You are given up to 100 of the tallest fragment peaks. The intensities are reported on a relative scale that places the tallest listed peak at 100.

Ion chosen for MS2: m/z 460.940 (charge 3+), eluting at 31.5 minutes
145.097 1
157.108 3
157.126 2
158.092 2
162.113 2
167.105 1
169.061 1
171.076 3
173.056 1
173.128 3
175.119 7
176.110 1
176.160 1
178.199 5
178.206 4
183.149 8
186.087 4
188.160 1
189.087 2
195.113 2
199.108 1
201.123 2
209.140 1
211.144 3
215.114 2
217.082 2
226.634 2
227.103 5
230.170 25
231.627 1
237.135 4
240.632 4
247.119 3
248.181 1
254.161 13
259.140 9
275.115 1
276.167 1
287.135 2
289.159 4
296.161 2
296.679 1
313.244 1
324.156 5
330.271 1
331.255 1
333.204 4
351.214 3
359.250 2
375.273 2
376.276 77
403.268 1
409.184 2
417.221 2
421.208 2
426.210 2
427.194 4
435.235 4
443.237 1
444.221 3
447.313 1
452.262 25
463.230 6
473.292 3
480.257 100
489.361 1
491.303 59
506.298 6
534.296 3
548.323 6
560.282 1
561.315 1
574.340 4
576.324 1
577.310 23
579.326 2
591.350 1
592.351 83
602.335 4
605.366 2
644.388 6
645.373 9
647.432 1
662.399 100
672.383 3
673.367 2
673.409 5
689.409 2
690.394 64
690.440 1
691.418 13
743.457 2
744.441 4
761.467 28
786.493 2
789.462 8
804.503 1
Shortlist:
#1 RPPEPLVTDK[+229.1629], 99%
PTMs: a TMT 6/10/11-plex tag on K10 | Formula: C59[13C]4H106N15[15N]O18 | Theoretical neutral mass: 1379.7976 Da | Bond coverage: 8 of 9 | Source protein: All-trans-retinol 13,14-reductase (Retsat, Q64FW2) | Taxon: Mus musculus | Neutral mass: 1379.798 Da | Residues whose order the peaks leave open: R1-P2
Peaks accounted for: 376.276 is y1, 491.303 is y2, 592.351 is y3, 296.679 is y3^2, 691.418 is y4, 804.503 is y5, 254.161 is b2, 351.214 is b3, 176.110 is b3^2, 480.257 is b4, 240.632 is b4^2, 577.310 is b5, 289.159 is b5^2, 690.394 is b6, 789.462 is b7, 359.250 is y1-NH3, 473.292 is y2-H2O, 574.340 is y3-H2O, 673.409 is y4-H2O, 786.493 is y5-H2O, 237.135 is b2-NH3, 333.204 is b3-H2O, 167.105 is b3-H2O^2, 463.230 is b4-NH3, 231.627 is b4-H2O^2, 560.282 is b5-NH3, 672.383 is b6-H2O, 673.367 is b6-NH3, 452.262 is a4, 662.399 is a6, 761.467 is a7, 173.128 is internal VT-CO, 183.149 is internal PL-CO, 189.087 is internal TD-CO, 195.113 is internal PP, 199.108 is internal PE-CO, 201.123 is internal VT, 211.144 is internal PL, 217.082 is internal TD, 227.103 is internal PE, 324.156 is internal PPE, 421.208 is internal PPEP, 534.296 is internal PPEPL, 230.170 is cleaved tag

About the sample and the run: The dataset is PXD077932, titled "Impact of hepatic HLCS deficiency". Sampled organism(s): Mus musculus. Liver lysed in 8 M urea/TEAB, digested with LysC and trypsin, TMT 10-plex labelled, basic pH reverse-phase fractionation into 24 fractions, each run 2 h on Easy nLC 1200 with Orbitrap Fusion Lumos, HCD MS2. Recorded for this sample: run type: fraction series; material: liver; genotype: Hlcs floxed; time: 24 h fasted; tmt mix: eGFP-injected control and iCre-injected Hlcs liver knockout; fraction: 10. Digestion protease: trypsin. Spectra were acquired by HCD fragmentation; the instrument was Orbitrap Fusion Lumos.